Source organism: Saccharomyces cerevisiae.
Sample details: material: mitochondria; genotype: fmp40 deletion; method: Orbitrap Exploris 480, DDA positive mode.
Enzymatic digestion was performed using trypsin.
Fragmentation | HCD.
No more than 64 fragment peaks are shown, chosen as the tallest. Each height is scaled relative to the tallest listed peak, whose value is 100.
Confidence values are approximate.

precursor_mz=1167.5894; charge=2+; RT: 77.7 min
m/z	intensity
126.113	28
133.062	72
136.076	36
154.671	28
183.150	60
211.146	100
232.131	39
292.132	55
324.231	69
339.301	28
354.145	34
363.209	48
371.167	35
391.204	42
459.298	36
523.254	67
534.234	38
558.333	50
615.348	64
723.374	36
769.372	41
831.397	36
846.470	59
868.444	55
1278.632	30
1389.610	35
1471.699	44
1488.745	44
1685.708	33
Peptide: QNQYSPLATEEQVPLIYAGVN [probable, 90%]
Precursor error: +4.4 ppm | Intensity explained: 55% | Species: Saccharomyces cerevisiae
Annotated peaks: 133.062 -> y1 | 136.076 -> Y immonium | 232.131 -> y2 | 292.132 -> internal YAG | 324.231 -> internal PLI | 354.145 -> b3-NH3 | 371.167 -> b3 | 523.254 -> y5 | 534.234 -> b4 | 558.333 -> internal PLIYA | 615.348 -> internal PLIYAG | 831.397 -> b7 | 846.470 -> y8 | 1389.610 -> b12 | 1471.699 -> b13-NH3